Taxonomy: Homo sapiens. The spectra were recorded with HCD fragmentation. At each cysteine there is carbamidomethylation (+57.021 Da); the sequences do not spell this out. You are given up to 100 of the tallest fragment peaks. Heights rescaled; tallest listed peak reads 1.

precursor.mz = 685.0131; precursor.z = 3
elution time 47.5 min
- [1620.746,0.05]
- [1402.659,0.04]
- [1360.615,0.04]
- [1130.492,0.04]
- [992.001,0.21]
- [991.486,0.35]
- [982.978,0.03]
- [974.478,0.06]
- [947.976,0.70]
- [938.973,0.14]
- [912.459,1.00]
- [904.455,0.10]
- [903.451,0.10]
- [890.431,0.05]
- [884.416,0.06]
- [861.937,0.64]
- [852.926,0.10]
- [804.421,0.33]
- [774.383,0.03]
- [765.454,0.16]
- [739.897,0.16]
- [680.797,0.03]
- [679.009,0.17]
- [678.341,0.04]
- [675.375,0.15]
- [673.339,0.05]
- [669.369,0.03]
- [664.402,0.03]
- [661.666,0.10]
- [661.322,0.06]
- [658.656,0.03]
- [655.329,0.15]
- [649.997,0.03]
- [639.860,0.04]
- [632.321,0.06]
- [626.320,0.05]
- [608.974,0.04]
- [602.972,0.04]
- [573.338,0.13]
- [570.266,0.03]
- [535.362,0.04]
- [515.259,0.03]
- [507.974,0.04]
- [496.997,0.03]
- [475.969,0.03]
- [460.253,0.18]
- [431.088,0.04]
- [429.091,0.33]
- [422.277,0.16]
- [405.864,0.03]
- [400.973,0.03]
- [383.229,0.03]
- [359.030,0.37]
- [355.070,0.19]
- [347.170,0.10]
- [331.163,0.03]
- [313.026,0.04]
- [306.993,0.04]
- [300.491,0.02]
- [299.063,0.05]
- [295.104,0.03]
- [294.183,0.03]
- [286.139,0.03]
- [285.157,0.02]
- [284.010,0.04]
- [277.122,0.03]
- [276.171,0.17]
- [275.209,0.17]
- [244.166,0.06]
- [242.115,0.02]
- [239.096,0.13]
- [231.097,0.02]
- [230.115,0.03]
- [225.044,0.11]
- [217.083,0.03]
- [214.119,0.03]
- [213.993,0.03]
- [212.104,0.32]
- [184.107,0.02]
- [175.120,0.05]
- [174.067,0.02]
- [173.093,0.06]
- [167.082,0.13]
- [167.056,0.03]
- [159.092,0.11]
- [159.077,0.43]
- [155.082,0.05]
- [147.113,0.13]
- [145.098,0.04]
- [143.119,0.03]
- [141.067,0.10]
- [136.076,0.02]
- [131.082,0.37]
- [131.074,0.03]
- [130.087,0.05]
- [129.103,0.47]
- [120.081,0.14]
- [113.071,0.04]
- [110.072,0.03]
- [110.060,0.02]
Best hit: ASATDEEARDELTEIFKK (confident)
Modified residues: none
Mass error: +8.0 ppm
Share of listed intensity explained: 63%
Bond coverage: 14 of 17
Taxon: Homo sapiens
Measured neutral mass: 2052.017 Da
Order not shown by the fragments: R9-L12
Interpreted peaks: 120.081 imm. F, 129.103 y1-H2O+, 130.087 y1-NH3+, 131.082 a2+, 141.067 b2-H2O+, 145.098 internal AT-CO, 147.113 y1+, 155.082 internal AT-H2O, 159.077 b2+, 173.093 internal AT, 212.104 b3-H2O+, 217.083 internal TD, 230.115 b3+, 231.097 internal TE, 275.209 y2+, 276.171 internal FK, 331.163 b4+, 383.229 y6++, 422.277 y3+, 535.362 y4+, 632.321 y16+++, 639.860 y10++, 664.402 y5+, 675.375 y11++, 679.009 p-H2O+++, 739.897 y12++, 765.454 y6+, 804.421 y13++, 852.926 y14-H2O++, 861.937 y14++, 903.451 y15-H2O++, 912.459 y15++, 938.973 y16-H2O++, 947.976 y16++, 982.978 y17-NH3++, 991.486 y17++